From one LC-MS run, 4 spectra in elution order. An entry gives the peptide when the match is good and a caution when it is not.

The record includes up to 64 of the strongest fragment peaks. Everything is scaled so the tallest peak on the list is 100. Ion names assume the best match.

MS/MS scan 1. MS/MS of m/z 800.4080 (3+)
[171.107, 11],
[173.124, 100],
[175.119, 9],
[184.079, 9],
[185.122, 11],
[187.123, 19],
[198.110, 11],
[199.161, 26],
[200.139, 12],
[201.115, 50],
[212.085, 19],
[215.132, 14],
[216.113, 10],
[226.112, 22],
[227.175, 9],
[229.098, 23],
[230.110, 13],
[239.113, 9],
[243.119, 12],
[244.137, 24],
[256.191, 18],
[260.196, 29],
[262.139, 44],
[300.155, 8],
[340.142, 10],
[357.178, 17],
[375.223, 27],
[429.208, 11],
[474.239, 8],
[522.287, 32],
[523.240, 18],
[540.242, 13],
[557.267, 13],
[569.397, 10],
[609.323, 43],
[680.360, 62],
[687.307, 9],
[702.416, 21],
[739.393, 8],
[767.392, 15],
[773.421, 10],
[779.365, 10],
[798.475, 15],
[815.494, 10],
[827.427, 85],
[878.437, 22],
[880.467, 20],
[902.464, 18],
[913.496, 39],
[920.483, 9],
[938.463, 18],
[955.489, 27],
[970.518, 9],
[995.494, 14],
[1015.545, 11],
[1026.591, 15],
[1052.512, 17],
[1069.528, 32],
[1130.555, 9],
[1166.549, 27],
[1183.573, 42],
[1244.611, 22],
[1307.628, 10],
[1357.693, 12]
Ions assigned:
262.139,y2
375.223,y3
522.287,y4
609.323,y5
680.360,y6
827.427,y7
955.489,y8
1069.528,y9
1183.573,y10
230.110,b2
938.463,b16^2+
1166.549,y10-17
429.208,int(SLNN)
Ranked matches:
- TQETREIRSLNNQFASFIDK via the M+2 peak: 95%
Intensity explained: 35% | Protein match: Keratin 78 (Krt78, E9Q0F0) | Organism: Mus musculus

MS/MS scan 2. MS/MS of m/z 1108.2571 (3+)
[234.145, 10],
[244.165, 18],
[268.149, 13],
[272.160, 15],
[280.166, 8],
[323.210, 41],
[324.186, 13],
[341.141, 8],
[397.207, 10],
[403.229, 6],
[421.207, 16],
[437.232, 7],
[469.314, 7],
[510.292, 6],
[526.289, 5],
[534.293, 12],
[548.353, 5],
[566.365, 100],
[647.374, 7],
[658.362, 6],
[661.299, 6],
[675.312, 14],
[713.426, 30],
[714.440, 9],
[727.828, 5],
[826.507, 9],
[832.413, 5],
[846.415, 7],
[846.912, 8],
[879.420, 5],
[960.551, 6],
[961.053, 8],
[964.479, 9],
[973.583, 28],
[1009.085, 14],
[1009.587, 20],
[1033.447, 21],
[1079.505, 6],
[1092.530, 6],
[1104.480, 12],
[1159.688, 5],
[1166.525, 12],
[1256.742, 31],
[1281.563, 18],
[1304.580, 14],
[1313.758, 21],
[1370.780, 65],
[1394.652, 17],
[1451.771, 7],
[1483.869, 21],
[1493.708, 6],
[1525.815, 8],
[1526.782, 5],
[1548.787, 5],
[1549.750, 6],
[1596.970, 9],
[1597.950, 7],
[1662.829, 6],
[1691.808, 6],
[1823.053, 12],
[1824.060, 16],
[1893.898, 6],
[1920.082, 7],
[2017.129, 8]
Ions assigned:
244.165,y2
469.314,y4
566.365,y5
713.426,y6
826.507,y7
973.583,y8
1159.688,y10
1256.742,y11
1313.758,y12
1370.780,y13
1483.869,y14
1596.970,y15
1823.053,y17
1920.082,y18
960.551,y18^2+
2017.129,y19
1009.085,y19^2+
272.160,b3
323.210,int(PPK)
421.207,int(PPPE)
510.292,int(PELLG)
534.293,int(PPPEL)
647.374,int(PPPELL)
661.299,int(PSTC(+57.02)SK)
961.053,y18^2+ isotope
1009.587,y19^2+ isotope
1824.060,y17 isotope
Ranked matches:
- TVAPSTC(+57.02)SKP(+15.99)TC(+57.02)PPPELLGGPSVFIFPPKPK: 30%
- TVAP(+15.99)STC(+57.02)SKPTC(+57.02)PPPELLGGPSVFIFPPKPK: 30%

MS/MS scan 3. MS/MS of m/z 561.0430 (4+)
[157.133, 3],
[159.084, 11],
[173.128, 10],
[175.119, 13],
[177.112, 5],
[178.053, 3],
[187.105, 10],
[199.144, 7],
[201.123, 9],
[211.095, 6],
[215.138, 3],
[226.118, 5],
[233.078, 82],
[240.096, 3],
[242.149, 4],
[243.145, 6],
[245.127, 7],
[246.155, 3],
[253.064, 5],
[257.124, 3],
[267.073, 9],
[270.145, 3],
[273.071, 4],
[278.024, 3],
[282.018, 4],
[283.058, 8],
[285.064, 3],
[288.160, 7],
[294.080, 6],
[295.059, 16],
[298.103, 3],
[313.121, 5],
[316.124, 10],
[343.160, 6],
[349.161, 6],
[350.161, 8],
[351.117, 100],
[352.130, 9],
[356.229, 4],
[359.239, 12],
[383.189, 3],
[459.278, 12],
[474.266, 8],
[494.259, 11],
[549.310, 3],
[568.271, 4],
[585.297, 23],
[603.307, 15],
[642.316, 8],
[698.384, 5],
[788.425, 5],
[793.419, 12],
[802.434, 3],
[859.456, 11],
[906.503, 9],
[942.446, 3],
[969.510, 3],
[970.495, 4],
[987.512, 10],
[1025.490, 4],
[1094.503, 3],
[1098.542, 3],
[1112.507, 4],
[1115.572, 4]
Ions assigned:
175.119,y1
246.155,y2
359.239,y3
474.266,y4
603.307,y5
788.425,y6
859.456,y7
987.512,y8
494.259,y8^2+
1115.572,y9
243.145,b2
356.229,b3
585.297,b5
698.384,b6
942.446,b8
969.510,y8-18
970.495,y8-17
1098.542,y9-17
226.118,b2-17
568.271,b5-17
1025.490,b18-17^2+
343.160,int(LND)
Ranked matches:
- NKLNDLEDALQQAK(+57.02)EDLAR: 65%
- NKLNDLEDALQQAKE(+57.02)DLAR: 10%

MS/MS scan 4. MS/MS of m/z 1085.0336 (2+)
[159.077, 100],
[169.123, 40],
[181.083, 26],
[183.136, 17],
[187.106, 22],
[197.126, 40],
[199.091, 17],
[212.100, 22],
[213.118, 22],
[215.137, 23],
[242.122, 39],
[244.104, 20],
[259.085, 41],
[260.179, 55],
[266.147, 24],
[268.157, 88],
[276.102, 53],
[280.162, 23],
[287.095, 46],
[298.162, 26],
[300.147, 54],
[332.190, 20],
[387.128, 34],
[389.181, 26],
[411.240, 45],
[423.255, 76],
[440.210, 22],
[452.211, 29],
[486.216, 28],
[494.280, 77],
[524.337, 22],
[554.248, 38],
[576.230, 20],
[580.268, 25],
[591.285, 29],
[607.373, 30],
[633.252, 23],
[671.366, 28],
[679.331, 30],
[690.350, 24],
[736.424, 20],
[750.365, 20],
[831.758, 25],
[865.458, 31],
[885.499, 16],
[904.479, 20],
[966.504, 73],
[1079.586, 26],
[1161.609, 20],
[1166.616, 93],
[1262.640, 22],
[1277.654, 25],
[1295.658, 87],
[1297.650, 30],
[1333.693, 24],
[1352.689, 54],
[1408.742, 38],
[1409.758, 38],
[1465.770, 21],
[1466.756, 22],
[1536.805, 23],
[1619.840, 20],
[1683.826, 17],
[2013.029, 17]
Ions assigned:
423.255,y3
607.373,y5
736.424,y6
865.458,y7
966.504,y8
1079.586,y9
1166.616,y10
1295.658,y11
1408.742,y12
1536.805,y13
1683.826,y14
486.216,b4
633.252,b5
1277.654,y11-18
1619.840,y14-64
159.077,a2
389.181,int(M(+15.99)QI)
Ranked matches:
- ADLE(+57.02)M(+15.99)QIESLTEELAYLK: 70%

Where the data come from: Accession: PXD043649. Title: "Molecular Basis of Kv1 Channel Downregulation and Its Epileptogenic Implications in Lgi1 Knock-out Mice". The analysed material came from Mus musculus. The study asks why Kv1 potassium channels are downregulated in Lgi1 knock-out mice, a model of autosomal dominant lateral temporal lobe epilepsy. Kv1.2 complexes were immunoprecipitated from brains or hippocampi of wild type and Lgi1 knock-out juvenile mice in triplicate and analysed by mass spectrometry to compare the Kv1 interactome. For digestion, trypsin was used. What were the spectra measured on? Q Exactive.